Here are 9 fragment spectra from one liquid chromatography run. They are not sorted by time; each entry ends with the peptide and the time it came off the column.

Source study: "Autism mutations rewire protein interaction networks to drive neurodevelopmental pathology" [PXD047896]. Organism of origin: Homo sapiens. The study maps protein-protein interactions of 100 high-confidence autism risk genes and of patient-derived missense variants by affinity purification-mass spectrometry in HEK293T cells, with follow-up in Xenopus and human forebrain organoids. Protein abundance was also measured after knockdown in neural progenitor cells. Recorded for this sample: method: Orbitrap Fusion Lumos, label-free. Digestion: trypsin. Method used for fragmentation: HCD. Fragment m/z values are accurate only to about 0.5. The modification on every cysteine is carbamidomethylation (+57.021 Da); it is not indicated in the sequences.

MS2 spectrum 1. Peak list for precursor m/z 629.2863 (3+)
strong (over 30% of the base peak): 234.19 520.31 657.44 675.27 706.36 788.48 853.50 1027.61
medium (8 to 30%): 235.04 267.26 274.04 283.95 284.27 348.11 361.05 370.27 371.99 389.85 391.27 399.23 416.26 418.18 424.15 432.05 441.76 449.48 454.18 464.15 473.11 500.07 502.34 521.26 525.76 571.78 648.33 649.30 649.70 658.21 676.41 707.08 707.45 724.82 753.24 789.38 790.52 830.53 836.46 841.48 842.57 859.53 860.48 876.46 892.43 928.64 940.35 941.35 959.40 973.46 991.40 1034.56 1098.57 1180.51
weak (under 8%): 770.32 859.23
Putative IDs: {"GKGEDSTLASSM[+15.9949]GEATNSK": "99%"}
Identified fragments: 234.19 y2, 348.11 y3, 502.34 y5-H2O, 520.31 y5, 521.26 y5 iso1, 649.30 y6, 675.27 b7, 676.41 b7 iso1, 706.36 y7, 788.48 b8, 789.38 b8 iso1, 836.46 y8-NH3, 853.50 y8, 859.53 b9, 940.35 y9, 941.35 y9 iso1, 1027.61 y10, 1098.57 y11, 1180.51 b12
Eluted at 17.1 min

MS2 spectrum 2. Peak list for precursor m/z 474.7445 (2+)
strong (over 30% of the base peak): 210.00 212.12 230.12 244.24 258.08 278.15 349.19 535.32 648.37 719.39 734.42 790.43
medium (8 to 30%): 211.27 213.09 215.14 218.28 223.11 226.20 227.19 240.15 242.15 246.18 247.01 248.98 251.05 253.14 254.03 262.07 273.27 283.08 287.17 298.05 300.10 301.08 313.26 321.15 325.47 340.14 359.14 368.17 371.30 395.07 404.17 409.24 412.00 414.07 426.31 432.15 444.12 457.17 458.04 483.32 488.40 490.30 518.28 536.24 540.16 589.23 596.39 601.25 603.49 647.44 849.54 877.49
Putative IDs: {"ASAALGEAMK": "99%"}
Identified fragments: 212.12 b3-H2O, 230.12 b3, 278.15 y2, 283.08 b4-H2O, 349.19 y3, 518.28 y5-NH3, 535.32 y5, 536.24 y5 iso1, 648.37 y6, 719.39 y7, 790.43 y8, 877.49 y9
Eluted at 22.2 min

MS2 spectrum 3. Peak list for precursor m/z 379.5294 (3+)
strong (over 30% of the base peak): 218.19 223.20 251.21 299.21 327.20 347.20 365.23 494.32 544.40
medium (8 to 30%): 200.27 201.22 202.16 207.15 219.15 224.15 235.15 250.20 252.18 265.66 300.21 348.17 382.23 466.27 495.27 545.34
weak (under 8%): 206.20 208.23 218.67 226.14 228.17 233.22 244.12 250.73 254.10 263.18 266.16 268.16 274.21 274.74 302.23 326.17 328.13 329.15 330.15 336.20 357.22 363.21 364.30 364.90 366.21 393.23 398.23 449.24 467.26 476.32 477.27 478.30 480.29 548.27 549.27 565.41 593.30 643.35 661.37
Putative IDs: {"HINEVYYAK": "98%"}
Identified fragments: 200.27 y2-H2O, 218.19 y2, 223.20 a2, 251.21 b2, 347.20 b3-H2O, 363.21 y3-H2O, 365.23 b3, 366.21 b3 iso1, 494.32 b4, 495.27 b4 iso1, 544.40 y4, 545.34 y4 iso1, 593.30 b5, 643.35 y5
Eluted at 20.0 min

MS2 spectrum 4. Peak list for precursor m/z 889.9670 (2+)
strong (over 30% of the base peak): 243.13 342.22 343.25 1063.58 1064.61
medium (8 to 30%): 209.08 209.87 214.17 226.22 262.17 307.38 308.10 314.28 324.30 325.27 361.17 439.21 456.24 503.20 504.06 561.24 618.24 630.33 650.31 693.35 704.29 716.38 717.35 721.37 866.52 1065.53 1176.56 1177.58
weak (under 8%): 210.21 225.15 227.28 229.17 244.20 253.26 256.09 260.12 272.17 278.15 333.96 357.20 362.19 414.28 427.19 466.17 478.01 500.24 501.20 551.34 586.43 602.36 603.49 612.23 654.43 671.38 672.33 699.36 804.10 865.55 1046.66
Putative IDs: {"NKVNFIPTGSAFCPVK": "99%"}
Identified fragments: 225.15 b2-H2O, 226.22 b2-NH3, 229.17 y2-NH3, 243.13 b2, 314.28 a3, 324.30 b3-H2O, 342.22 b3, 343.25 y3, 439.21 b4-NH3, 456.24 b4, 503.20 y4, 586.43 b5-NH3, 650.31 y5, 699.36 b6-NH3, 704.29 y6-NH3, 716.38 b6, 717.35 b6 iso1, 721.37 y6, 865.55 y8, 1063.58 y10, 1176.56 y11
Eluted at 35.9 min

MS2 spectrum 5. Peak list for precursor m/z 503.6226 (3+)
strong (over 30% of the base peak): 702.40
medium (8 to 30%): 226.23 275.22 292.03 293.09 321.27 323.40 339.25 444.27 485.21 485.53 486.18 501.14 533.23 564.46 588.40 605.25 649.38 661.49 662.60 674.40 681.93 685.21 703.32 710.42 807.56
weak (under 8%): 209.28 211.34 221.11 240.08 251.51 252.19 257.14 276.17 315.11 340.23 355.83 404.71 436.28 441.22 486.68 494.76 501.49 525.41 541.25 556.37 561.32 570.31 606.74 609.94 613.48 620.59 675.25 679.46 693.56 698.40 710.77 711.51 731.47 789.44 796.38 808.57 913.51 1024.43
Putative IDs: {"RSAEGSNPPKPLKK": "99%"}
Identified fragments: 226.23 b2-H2O, 275.22 y2, 315.11 b3, 444.27 b4, 485.53 y4, 501.14 b5, 533.23 y10++, 561.32 b11++, 570.31 b6-H2O, 588.40 b6, 613.48 y5, 681.93 b13++, 702.40 b7, 703.32 b7 iso1, 710.42 y6, 807.56 y7, 808.57 y7 iso1, 1024.43 b10
Eluted at 12.7 min

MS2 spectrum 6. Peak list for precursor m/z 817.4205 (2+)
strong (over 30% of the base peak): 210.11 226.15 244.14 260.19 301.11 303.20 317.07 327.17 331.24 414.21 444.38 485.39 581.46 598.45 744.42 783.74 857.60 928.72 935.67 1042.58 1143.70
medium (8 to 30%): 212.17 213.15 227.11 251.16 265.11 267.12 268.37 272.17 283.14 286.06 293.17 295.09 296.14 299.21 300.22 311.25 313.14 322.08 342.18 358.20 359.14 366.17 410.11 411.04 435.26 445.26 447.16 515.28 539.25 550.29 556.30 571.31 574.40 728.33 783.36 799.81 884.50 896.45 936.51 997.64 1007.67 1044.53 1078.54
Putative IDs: {"GVSSCTNALYHLAIK": "99%"}
Identified fragments: 226.15 b3-H2O, 244.14 b3, 260.19 y2, 303.20 a4, 313.14 b4-H2O, 331.24 y3 or b4, 444.38 y4, 581.46 y5, 744.42 y6, 857.60 y7, 928.72 y8, 1042.58 y9, 1143.70 y10
Eluted at 35.5 min

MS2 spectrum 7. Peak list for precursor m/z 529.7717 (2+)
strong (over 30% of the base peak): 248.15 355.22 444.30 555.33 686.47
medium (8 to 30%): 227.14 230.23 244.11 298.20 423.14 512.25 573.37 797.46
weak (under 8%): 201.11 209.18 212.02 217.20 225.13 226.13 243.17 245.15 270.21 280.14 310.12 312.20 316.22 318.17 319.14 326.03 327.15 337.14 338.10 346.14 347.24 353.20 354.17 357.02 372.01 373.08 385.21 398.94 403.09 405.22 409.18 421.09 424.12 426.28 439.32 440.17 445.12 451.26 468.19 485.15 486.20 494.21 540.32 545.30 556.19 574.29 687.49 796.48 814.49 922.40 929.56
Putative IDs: {"EDQLEPVTK": "99%"}
Identified fragments: 217.20 a2, 227.14 b2-H2O, 230.23 y2-H2O, 248.15 y2, 347.24 y3, 355.22 b3-H2O, 373.08 b3, 426.28 y4-H2O, 444.30 y4, 445.12 y4 iso1, 468.19 b4-H2O, 486.20 b4, 555.33 y5-H2O, 556.19 y5-H2O iso1, 573.37 y5, 574.29 y5 iso1, 686.47 y6, 687.49 y6 iso1, 797.46 y7-NH3, 814.49 y7
Eluted at 21.6 min

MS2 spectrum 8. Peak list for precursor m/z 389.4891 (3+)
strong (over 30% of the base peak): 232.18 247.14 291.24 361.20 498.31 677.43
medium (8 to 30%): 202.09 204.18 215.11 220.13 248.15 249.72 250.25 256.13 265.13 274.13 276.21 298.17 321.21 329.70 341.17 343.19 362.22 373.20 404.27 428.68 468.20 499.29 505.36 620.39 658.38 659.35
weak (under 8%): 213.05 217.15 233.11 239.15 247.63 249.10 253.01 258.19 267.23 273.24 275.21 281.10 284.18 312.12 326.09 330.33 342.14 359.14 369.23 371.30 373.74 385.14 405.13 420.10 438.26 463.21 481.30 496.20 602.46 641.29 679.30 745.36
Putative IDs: {"EYESCHEGR": "99%"}
Identified fragments: 215.11 y2-NH3, 232.18 y2, 249.72 y4++, 265.13 a2, 329.70 y5++, 343.19 y3-H2O, 361.20 y3, 362.22 y3 iso1, 373.20 y6++, 468.20 b7++, 498.31 y4, 499.29 y4 iso1, 658.38 y5, 745.36 y6
Eluted at 13.0 min

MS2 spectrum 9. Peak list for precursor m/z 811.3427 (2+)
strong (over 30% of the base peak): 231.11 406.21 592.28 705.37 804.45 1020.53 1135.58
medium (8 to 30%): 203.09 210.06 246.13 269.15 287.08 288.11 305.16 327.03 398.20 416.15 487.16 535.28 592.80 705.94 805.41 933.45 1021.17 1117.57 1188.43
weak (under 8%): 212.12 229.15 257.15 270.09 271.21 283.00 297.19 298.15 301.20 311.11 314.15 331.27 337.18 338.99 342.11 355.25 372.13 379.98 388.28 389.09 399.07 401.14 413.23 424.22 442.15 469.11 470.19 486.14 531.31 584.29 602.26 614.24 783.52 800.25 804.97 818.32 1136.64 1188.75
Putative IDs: {"DDGQADSEVLGECAR": "99%"}
Identified fragments: 203.09 a2, 229.15 y2-NH3, 231.11 b2, 246.13 y2, 288.11 b3, 398.20 b4-H2O, 406.21 y3, 416.15 b4, 469.11 b5-H2O, 487.16 b5, 535.28 y4, 584.29 b6-H2O, 592.28 y5, 602.26 b6, 705.37 y6, 800.25 b8-H2O, 804.45 y7, 818.32 b8, 933.45 y8, 1020.53 y9, 1117.57 y10-H2O, 1135.58 y10, 1136.64 y10 iso1
Eluted at 28.0 min